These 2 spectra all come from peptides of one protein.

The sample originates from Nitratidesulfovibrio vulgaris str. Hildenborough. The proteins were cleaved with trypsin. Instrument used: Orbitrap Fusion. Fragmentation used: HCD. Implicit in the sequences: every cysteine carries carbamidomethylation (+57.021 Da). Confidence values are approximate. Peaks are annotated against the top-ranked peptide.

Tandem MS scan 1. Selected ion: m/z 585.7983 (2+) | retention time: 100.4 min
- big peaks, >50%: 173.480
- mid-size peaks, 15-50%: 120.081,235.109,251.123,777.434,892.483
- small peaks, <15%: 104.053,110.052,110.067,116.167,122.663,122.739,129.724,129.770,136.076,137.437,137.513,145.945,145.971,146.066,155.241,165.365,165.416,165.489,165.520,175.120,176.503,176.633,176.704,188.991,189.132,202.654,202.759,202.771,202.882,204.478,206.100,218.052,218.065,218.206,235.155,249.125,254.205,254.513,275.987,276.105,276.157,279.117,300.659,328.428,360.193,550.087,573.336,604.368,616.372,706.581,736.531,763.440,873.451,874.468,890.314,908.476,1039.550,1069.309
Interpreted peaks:
ion	m/z
Imm-M	104.053
Imm-F	120.081
a2	251.123
y2	276.157
b2	279.117
y5	616.372
y6	763.440
y7-H2O	874.468
y7	892.483
y8	1039.550
Peptide candidates:
1) MFEFNLIEK, probability 0.99

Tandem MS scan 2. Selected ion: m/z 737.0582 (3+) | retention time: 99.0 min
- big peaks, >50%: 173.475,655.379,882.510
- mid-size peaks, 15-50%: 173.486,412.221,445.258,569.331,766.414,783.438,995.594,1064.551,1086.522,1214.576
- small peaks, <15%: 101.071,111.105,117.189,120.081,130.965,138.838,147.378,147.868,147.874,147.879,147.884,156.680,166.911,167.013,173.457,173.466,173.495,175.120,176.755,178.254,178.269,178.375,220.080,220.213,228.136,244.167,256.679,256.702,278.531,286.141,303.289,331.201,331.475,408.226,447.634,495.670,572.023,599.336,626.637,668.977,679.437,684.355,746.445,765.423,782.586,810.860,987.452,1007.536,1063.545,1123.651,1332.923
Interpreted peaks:
ion	m/z
Imm-Q	101.071
int. VQ	228.136
y2	244.167
b3	286.141
y3	331.201
int. PNLS	412.221
b6	569.331
y6	655.379
b7	684.355
y7-H2O	765.423
y7-NH3	766.414
y7	783.438
y8	882.510
b10	987.452
y9	995.594
b11	1086.522
y10	1123.651
b12	1214.576
Peptide candidates:
1) IGDLGLDMDGVQIVQPNLSPK, probability 0.99

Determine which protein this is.
Phosphate acetyltransferase (pta, Q726S7).

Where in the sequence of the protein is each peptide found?
MFEFNLIEK (377-385), IGDLGLDMDGVQIVQPNLSPK (431-451).

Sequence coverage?
Together they cover 30 out of 704 residues (4%).